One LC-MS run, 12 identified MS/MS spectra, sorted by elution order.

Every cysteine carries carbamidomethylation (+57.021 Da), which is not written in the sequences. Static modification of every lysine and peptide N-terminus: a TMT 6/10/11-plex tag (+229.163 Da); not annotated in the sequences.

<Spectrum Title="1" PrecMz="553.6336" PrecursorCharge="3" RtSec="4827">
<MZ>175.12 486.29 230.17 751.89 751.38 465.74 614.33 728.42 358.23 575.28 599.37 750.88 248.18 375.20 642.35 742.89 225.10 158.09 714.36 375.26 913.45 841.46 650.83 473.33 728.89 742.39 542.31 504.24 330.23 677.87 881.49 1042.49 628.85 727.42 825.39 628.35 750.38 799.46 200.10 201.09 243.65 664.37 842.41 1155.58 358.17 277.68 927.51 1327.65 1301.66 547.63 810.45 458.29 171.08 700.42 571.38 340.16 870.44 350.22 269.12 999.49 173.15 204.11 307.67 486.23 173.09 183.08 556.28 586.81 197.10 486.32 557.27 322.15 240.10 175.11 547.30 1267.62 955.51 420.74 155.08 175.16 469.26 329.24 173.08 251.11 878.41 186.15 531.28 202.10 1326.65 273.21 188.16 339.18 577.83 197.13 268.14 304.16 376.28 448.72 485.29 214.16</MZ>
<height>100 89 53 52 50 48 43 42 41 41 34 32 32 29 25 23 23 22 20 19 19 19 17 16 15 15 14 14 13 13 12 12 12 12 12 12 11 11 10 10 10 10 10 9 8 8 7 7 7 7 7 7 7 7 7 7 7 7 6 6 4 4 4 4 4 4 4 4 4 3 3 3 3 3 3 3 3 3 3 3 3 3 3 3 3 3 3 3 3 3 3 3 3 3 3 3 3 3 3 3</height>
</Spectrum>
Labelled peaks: y1 at 175.12, y2 at 304.16, y3 at 375.20, y4 at 504.24, y5 at 575.28, y8(2+) at 465.74, y10(2+) at 586.81, y11(2+) at 650.83, b1 at 358.23, b2 at 486.29, b3 at 599.37, b4 at 728.42, b5 at 799.46, b6 at 927.51, b7(2+) at 542.31, b8(2+) at 577.83, b9(2+) at 642.35, b10(2+) at 677.87, b11(2+) at 742.39, y1-17 at 158.09, y3-17 at 358.17, y4-18 at 486.23, y5-18 at 557.27, y6-17 at 714.36, y7-17 at 842.41, y8-17 at 913.45, y9-17 at 1042.49, y10-17 at 1155.58, b2-17 at 469.26, a1 at 330.23, a2 at 458.29, a3 at 571.38, a4 at 700.42, parent-18(3+) at 547.30, parent-17(3+) at 547.63, int. EA-28 at 173.09, int. EA-18 at 183.08, int. AQ at 200.10, int. EA at 201.09, whole tag at 230.17, b11(2+)+i at 742.89
Possible identities:
1. QQLEAQRAEAER as its M+1 isotope, confident
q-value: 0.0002

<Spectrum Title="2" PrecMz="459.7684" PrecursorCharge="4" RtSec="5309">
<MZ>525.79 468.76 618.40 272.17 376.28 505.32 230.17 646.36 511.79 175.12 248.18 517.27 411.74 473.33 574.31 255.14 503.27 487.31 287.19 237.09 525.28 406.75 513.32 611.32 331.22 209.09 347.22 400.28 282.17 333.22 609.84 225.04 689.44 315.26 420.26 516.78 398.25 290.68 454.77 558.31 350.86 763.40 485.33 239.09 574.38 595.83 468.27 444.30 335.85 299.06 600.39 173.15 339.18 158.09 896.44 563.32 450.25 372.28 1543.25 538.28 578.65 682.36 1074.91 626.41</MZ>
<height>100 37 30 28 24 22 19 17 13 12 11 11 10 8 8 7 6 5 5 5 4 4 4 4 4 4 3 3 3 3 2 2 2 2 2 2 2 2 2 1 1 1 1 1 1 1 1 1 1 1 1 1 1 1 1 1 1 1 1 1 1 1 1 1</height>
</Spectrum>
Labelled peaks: y1 at 376.28, y2 at 505.32, y3 at 618.40, y4 at 689.44, b3(2+) at 290.68, b4(2+) at 347.22, b5(2+) at 411.74, b6(2+) at 468.76, b7(2+) at 525.79, b7(3+) at 350.86, b8(2+) at 574.31, b9(2+) at 609.84, y2-18 at 487.31, y3-18 at 600.39, b3-17 at 563.32, b3-17(2+) at 282.17, b7-18(2+) at 516.78, b7-17(2+) at 517.27, whole tag at 230.17
Possible identities:
1. RGHLENNPALEK, confident
Error: +1.4 ppm; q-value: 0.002

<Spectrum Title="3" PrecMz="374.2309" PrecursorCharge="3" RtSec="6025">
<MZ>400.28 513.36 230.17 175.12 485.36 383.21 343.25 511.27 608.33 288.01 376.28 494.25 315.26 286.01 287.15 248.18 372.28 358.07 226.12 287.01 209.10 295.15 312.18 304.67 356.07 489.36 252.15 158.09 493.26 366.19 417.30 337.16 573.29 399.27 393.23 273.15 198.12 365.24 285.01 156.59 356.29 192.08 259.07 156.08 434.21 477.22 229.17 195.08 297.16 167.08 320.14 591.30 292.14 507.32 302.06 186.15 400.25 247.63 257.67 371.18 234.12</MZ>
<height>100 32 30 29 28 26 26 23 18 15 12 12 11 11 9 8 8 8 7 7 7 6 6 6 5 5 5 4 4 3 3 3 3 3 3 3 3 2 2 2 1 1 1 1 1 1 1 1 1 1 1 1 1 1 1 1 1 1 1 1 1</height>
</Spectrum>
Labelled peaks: y1 at 175.12, y2 at 312.18, y2(2+) at 156.59, y3 at 383.21, y4 at 511.27, y5 at 608.33, y5(2+) at 304.67, b1 at 343.25, b2 at 400.28, b3 at 513.36, y1-17 at 158.09, y2-17 at 295.15, y3-17 at 366.19, y4-18 at 493.26, y4-17 at 494.25, y4-17(2+) at 247.63, y5-17 at 591.30, a1 at 315.26, a2 at 372.28, a3 at 485.36, int. PQ-28 at 198.12, int. AH at 209.10, int. PQ at 226.12, int. PQA at 297.16, int. QAH at 337.16, int. PQAH at 434.21, whole tag at 230.17
Possible identities:
1. LGIPQAHR, confident
Error: -0.6 ppm; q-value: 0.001

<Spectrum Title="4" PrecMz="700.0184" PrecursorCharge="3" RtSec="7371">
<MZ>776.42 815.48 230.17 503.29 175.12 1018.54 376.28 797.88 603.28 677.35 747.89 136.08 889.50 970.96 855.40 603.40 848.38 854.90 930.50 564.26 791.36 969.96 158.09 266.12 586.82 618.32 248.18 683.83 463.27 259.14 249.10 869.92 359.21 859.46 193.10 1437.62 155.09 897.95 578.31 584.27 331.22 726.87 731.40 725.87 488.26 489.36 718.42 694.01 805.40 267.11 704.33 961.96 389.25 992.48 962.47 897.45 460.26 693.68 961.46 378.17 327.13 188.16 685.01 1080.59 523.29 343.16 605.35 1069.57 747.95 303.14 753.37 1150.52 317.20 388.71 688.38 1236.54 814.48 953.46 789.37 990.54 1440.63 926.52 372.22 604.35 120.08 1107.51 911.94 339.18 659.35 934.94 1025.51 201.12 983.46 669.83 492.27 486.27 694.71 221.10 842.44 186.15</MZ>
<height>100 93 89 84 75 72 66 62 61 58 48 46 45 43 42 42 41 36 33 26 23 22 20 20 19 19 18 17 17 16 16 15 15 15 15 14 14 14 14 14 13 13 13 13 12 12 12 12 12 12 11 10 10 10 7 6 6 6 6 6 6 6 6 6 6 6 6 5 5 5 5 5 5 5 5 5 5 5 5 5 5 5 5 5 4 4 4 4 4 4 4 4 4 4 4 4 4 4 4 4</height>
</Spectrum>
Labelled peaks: y1 at 175.12, y3 at 389.25, y4 at 503.29, y5 at 618.32, y6 at 731.40, y7 at 859.46, y8 at 930.50, y13(2+) at 747.89, y14(2+) at 805.40, y15(2+) at 869.92, b1 at 359.21, b2 at 488.26, b3 at 603.28, b4 at 704.33, b5 at 791.36, b6 at 848.38, b8(2+) at 584.27, b10(2+) at 683.83, b12(2+) at 797.88, b13(2+) at 854.90, y1-17 at 158.09, y2-17 at 259.14, y3-17 at 372.22, y4-17 at 486.27, y7-17 at 842.44, y9-17 at 1069.57, b8-17 at 1150.52, b12-17(2+) at 789.37, b15-17(2+) at 953.46, a1 at 331.22, a2 at 460.26, parent-18(3+) at 693.68, parent-17(3+) at 694.01, int. IDN at 343.16, imm. Y at 136.08, whole tag at 230.17, b13(2+)+i at 855.40
Possible identities:
1. EEDTSGYRAQIDNLTR as its M+1 isotope, confident
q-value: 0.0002

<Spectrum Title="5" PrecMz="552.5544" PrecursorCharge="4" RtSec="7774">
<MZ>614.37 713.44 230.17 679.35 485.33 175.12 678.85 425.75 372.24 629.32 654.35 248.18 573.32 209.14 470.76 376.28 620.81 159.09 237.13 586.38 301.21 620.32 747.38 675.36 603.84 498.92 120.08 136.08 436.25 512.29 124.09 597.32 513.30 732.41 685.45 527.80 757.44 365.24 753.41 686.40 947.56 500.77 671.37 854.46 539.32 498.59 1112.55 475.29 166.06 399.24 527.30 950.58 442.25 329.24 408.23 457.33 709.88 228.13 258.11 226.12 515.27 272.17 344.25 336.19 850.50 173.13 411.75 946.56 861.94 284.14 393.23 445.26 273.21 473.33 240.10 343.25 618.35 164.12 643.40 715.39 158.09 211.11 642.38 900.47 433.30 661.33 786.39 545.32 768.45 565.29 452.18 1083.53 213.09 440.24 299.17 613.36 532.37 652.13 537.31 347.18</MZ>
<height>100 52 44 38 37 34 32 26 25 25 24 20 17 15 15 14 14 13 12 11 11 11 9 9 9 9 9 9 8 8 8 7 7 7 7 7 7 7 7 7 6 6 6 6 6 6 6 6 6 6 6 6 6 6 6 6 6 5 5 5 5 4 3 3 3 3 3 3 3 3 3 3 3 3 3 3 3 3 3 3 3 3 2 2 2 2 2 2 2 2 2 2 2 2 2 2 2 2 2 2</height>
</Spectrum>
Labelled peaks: y1 at 175.12, y5 at 671.37, y5(2+) at 336.19, y7(2+) at 436.25, y8(2+) at 500.77, y9(2+) at 565.29, y10(2+) at 629.32, y11(2+) at 678.85, y12(2+) at 747.38, y12(3+) at 498.59, b1 at 301.21, b2 at 372.24, b3 at 485.33, b4 at 614.37, b5 at 713.44, b6 at 850.50, b6(2+) at 425.75, b7(2+) at 475.29, b8(2+) at 539.32, b9(2+) at 603.84, y1-17 at 158.09, y4-17 at 597.32, y4-17(2+) at 299.17, y5-17 at 654.35, y6-17 at 753.41, y7-17 at 854.46, y9-17 at 1112.55, y10-18(2+) at 620.32, y10-17(2+) at 620.81, b11-18(2+) at 709.88, a1 at 273.21, a2 at 344.25, a3 at 457.33, a4 at 586.38, a5 at 685.45, int. VH-28 at 209.14, int. VQ at 228.13, int. VH at 237.13, int. QE-18 at 240.10, int. QE at 258.11, int. PW at 284.14, int. PWR at 440.24, imm. W at 159.09, whole tag at 230.17, y12(3+)+i at 498.92, y11(2+)+i at 679.35
Possible identities:
1. AALEVHVQEETVGPWRR as its M+1 isotope, confident
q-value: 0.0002

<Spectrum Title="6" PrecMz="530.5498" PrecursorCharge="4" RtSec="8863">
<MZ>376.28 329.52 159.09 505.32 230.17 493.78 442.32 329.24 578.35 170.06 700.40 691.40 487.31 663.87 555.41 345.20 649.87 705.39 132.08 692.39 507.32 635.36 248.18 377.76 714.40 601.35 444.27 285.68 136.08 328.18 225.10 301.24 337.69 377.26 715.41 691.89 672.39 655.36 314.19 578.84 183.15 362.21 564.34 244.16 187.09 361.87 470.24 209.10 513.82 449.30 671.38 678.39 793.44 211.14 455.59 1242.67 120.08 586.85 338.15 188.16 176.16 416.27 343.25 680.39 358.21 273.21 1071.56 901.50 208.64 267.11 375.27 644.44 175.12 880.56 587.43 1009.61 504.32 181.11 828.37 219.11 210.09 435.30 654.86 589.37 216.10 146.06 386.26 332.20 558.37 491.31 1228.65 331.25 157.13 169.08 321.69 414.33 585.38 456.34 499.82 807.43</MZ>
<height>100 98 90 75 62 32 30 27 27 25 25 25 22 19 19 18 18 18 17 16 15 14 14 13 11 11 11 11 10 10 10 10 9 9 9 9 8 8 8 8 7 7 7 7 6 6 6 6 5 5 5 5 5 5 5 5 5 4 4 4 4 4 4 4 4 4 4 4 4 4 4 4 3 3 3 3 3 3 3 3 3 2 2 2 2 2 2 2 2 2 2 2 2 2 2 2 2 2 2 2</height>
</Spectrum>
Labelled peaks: y1 at 376.28, y2 at 505.32, y3 at 691.40, b1 at 329.24, b2 at 442.32, b3 at 555.41, b5(2+) at 449.30, b6(2+) at 513.82, b8(2+) at 635.36, b9(2+) at 663.87, b10(2+) at 714.40, b11(2+) at 807.43, y2-18 at 487.31, y2-18(2+) at 244.16, y3-17(2+) at 337.69, b5-17 at 880.56, b6-17 at 1009.61, b9-18(2+) at 654.86, b9-17(2+) at 655.36, b10-18(2+) at 705.39, a1 at 301.24, a2 at 414.33, imm. W at 159.09, whole tag at 230.17
Possible identities:
1. VIIWREENGTWEK as its M+1 isotope, confident
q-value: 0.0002

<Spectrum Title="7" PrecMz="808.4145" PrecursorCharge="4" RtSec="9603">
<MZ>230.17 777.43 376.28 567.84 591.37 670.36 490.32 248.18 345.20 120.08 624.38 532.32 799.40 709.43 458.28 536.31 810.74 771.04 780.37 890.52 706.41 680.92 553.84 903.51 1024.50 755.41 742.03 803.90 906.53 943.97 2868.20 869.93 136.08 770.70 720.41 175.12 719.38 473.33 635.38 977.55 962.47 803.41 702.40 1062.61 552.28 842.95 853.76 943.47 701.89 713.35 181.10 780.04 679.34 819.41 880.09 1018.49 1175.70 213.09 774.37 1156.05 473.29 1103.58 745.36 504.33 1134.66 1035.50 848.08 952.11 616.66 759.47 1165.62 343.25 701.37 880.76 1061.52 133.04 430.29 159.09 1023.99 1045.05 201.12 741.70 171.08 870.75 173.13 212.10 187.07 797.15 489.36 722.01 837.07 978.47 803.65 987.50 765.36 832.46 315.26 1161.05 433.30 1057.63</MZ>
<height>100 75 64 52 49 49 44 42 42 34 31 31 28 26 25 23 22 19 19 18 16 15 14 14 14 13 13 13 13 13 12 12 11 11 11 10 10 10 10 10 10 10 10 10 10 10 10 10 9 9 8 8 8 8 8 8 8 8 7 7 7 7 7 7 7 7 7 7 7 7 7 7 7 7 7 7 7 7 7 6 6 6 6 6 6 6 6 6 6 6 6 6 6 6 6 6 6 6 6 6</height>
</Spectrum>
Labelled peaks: y1 at 376.28, y2 at 490.32, y3 at 591.37, y4 at 720.41, y5 at 777.43, y6 at 890.52, y7 at 977.55, y9 at 1165.62, b1 at 345.20, b2 at 458.28, b4 at 670.36, b5 at 799.40, b11(3+) at 552.28, b15(3+) at 722.01, b17(3+) at 780.04, y2-17 at 473.29, y4-18 at 702.40, b11-17(2+) at 819.41, b12-17(2+) at 869.93, b13-17(2+) at 943.47, a2 at 430.29, parent-17(4+) at 803.41, imm. F at 120.08, imm. C(cam) at 133.04, imm. W at 159.09, whole tag at 230.17, b17(3+)+i at 780.37, parent-17(4+)+i at 803.65, parent-17(4+)+2i at 803.90, b13-17(2+)+i at 943.97
Possible identities:
1. DLPDEVRERWETFCTSSLGETNK as its M+3 isotope, fairly confident
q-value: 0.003

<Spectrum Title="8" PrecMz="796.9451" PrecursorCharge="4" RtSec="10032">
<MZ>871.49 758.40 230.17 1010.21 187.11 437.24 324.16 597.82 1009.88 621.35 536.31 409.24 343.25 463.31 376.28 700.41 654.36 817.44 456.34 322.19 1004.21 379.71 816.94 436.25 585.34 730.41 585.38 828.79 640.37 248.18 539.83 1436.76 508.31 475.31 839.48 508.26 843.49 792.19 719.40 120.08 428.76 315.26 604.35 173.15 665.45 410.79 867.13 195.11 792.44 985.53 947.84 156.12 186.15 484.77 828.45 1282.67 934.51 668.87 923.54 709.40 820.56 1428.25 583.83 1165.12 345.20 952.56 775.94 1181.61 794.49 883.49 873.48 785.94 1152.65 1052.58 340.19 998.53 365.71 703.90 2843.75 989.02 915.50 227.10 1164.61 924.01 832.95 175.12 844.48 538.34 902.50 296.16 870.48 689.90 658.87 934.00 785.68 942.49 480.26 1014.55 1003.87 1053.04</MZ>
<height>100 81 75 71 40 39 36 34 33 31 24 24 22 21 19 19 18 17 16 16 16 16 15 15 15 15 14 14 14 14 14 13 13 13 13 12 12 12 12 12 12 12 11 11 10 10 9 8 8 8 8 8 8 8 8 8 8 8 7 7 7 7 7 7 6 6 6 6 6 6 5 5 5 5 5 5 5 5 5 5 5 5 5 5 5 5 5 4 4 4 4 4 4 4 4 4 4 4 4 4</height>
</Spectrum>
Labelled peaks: y1 at 376.28, y2 at 463.31, y3 at 820.56, y3(2+) at 410.79, y4(2+) at 475.31, y5(2+) at 539.83, y6(2+) at 604.35, y7(2+) at 668.87, y8(2+) at 719.40, y9(2+) at 775.94, y10(2+) at 832.95, y11(2+) at 883.49, y12(2+) at 934.00, y17(3+) at 828.45, b1 at 343.25, b2 at 456.34, b3 at 585.38, b4 at 700.41, b5(2+) at 428.76, b8(2+) at 585.34, b9(2+) at 658.87, b10(2+) at 709.40, b12(2+) at 816.94, b13(2+) at 873.48, b14(2+) at 924.01, b16(2+) at 1053.04, y13-18(2+) at 998.53, b5-17 at 839.48, b6-17 at 952.56, b8-17 at 1152.65, b14-17(2+) at 915.50, a1 at 315.26, parent-17(4+) at 792.19, imm. F at 120.08, whole tag at 230.17, parent-17(4+)+i at 792.44, b12(2+)+i at 817.44, y17(3+)+i at 828.79, y12(2+)+i at 934.51
Possible identities:
1. LLEDRIAEFTTNLTEEEEKSK as its M+2 isotope, confident
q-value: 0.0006

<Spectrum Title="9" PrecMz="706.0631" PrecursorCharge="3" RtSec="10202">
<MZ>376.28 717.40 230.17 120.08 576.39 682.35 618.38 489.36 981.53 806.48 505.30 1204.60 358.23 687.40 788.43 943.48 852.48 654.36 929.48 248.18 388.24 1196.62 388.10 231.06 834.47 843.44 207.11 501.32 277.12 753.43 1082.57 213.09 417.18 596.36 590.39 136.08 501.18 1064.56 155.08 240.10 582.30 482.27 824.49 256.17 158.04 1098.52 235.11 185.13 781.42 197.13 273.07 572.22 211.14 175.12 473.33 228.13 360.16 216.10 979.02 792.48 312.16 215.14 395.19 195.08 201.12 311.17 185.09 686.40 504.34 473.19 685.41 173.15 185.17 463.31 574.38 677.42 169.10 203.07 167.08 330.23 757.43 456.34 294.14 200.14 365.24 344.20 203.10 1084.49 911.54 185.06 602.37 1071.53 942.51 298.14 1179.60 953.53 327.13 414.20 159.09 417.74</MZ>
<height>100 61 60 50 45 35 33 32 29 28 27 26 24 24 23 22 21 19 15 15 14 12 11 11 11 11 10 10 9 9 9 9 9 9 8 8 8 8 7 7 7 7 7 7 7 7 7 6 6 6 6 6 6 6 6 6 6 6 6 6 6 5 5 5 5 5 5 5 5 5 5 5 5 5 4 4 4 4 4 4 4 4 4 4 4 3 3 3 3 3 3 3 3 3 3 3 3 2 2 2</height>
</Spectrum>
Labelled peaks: y1 at 376.28, y2 at 489.36, y3 at 576.39, y5 at 806.48, b1 at 358.23, b2 at 505.30, b3 at 618.38, b5 at 852.48, b6 at 981.53, b7 at 1082.57, b8 at 1196.62, b4-18 at 687.40, b5-18 at 834.47, b7-18 at 1064.56, a1 at 330.23, a3 at 590.39, a5 at 824.49, a6 at 953.53, int. LT-18 at 197.13, int. NL-28 at 200.14, int. LS at 201.12, int. SF-28 at 207.11, int. LT at 215.14, int. TN at 216.10, int. NL at 228.13, int. SF at 235.11, int. FE at 277.12, imm. F at 120.08, whole tag at 230.17
Possible identities:
1. QFLSFETNLTESIK as its M+1 isotope, confident
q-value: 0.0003

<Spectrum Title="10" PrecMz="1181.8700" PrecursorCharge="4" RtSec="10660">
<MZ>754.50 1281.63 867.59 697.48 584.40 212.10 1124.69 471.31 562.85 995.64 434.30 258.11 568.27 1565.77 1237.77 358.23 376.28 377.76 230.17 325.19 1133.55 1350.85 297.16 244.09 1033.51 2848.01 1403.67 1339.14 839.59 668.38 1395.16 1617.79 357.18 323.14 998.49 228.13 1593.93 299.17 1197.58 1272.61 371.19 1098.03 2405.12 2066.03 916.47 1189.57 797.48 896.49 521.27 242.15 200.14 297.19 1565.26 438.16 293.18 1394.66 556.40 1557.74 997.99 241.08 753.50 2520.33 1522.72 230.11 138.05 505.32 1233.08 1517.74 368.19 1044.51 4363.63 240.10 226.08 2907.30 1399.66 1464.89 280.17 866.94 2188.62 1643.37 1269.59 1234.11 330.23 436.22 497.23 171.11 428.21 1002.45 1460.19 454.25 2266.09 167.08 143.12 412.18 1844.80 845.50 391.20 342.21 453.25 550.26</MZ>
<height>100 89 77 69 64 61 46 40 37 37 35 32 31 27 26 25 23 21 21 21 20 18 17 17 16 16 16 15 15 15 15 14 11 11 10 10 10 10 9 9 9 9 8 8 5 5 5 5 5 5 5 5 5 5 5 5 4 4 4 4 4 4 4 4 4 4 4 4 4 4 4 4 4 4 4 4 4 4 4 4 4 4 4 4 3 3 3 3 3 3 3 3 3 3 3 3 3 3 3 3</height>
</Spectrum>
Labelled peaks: y1 at 376.28, y2 at 505.32, y3 at 668.38, y5 at 896.49, y10 at 1617.79, y12(2+) at 916.47, y13(2+) at 997.99, y14 at 2066.03, y14(2+) at 1033.51, y15(2+) at 1098.03, y16 at 2266.09, y16(2+) at 1133.55, y17(2+) at 1197.58, y19(2+) at 1281.63, y20(2+) at 1339.14, y24(2+) at 1565.26, b1 at 358.23, b2 at 471.31, b3 at 584.40, b4 at 697.48, b5 at 754.50, b6 at 867.59, b7 at 995.64, b8 at 1124.69, b9 at 1237.77, b10 at 1350.85, b11 at 1464.89, b12 at 1593.93, y19-18(2+) at 1272.61, y21-17(2+) at 1394.66, a1 at 330.23, a3 at 556.40, a6 at 839.59, int. LG-28 at 143.12, int. LG at 171.11, int. LN-28 at 200.14, int. PN at 212.10, int. NE-18 at 226.08, int. LN at 228.13, int. QE-28 at 230.11, int. QE-18 at 240.10, int. IQ at 242.15, int. NE at 244.09, int. QE at 258.11, int. PAQ at 297.16, int. GIQ at 299.17, int. PNI at 325.19, int. LNE at 357.18, int. PAQA at 368.19, int. IQE at 371.19, int. QDPA at 412.18, int. GIQE at 428.21, int. PNIQ at 453.25, int. PAQAE at 497.23, int. PNIQD at 568.27, whole tag at 230.17, y13(2+)+i at 998.49, y21-17(2+)+i at 1395.16, y24(2+)+i at 1565.77
Possible identities:
1. QILLGIQELLNEPNIQDPAQAEAYTIYCQNRVEYEK as its M+2 isotope, fairly confident
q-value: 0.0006

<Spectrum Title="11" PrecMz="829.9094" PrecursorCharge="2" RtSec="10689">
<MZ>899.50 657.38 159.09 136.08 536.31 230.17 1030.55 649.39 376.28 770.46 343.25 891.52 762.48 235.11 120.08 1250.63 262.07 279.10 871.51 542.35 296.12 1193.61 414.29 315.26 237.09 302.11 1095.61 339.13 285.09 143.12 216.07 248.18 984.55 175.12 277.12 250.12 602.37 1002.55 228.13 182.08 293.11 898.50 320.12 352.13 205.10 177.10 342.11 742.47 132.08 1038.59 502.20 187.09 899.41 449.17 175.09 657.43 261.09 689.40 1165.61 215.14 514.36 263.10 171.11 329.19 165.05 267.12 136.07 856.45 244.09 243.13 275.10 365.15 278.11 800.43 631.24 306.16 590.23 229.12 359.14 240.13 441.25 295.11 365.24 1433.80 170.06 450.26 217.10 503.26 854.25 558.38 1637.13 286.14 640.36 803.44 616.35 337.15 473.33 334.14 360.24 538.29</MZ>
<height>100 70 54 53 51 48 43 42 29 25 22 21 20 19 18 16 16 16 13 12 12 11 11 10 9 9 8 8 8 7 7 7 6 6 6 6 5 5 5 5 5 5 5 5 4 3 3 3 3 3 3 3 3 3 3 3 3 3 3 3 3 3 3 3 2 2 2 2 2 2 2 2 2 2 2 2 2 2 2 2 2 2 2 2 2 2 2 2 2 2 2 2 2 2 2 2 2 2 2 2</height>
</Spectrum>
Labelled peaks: y1 at 182.08, y2 at 296.12, b1 at 343.25, b2 at 414.29, b3 at 542.35, b4 at 657.38, b5 at 770.46, b6 at 899.50, b7 at 1030.55, b8 at 1193.61, b9 at 1250.63, y2-18 at 278.11, y2-17 at 279.10, a1 at 315.26, a3 at 514.36, a5 at 742.47, a6 at 871.51, a7 at 1002.55, a8 at 1165.61, int. GI-28 at 143.12, int. GI at 171.11, int. LE-28 at 215.14, int. IN at 228.13, int. DL at 229.12, int. LE at 243.13, int. QD at 244.09, int. MY-28 at 267.12, int. MY at 295.11, int. MYG at 352.13, imm. Y at 136.08, whole tag at 230.17
Possible identities:
1. IAQDLEMYGINY, fairly confident
Error: -11.0 ppm; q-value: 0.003

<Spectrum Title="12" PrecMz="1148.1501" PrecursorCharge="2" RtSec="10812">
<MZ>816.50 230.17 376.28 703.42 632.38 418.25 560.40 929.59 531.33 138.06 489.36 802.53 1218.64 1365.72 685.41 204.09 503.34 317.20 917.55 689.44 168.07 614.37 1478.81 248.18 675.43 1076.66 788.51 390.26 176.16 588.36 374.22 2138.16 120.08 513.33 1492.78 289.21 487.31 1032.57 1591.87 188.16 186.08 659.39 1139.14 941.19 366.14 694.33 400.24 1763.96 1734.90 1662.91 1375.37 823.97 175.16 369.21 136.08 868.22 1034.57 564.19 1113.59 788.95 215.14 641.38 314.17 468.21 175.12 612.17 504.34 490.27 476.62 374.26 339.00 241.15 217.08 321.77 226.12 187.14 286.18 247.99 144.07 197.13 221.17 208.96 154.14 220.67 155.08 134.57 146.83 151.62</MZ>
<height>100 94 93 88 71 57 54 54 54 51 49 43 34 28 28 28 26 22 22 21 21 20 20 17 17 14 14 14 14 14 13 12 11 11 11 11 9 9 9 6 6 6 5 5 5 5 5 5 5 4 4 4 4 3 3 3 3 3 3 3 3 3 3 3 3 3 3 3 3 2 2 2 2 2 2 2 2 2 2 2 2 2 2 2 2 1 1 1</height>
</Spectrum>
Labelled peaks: y1 at 376.28, y2 at 489.36, y3 at 560.40, y4 at 689.44, y5 at 802.53, y6 at 917.55, y7 at 1032.57, y9 at 1218.64, y10 at 1365.72, y11 at 1478.81, y13 at 1662.91, y14 at 1763.96, b1 at 317.20, b2 at 418.25, b3 at 531.33, b4 at 632.38, b5 at 703.42, b6 at 816.50, b7 at 929.59, b8 at 1076.66, b12 at 1492.78, b14 at 1734.90, b2-18 at 400.24, b3-18 at 513.33, b4-18 at 614.37, b5-18 at 685.41, a1 at 289.21, a2 at 390.26, a3 at 503.34, a5 at 675.43, a6 at 788.51, parent-17(2+) at 1139.14, int. TI-28 at 187.14, int. TI-18 at 197.13, int. TI at 215.14, int. ITA at 286.18, int. LEA at 314.17, imm. F at 120.08, whole tag at 230.17
Possible identities:
1. STITALLFGEDDLEALK as its M+1 isotope, confident
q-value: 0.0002

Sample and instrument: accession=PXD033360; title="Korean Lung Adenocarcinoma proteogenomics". Sample organism: Homo sapiens. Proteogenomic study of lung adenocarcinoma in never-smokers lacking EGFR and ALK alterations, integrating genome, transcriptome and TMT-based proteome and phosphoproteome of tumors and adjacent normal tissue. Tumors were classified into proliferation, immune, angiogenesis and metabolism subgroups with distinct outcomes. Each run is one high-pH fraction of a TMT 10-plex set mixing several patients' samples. Conditions of this sample: material: lung tissue; clinical group: never-smoker lung adenocarcinoma without EGFR or ALK alteration; extract: tryptic peptides, high-pH reversed-phase fraction, global proteome; fraction: 12. Proteins were proteolysed with trypsin. Fragmentation was carried out by HCD, with Q Exactive as the instrument.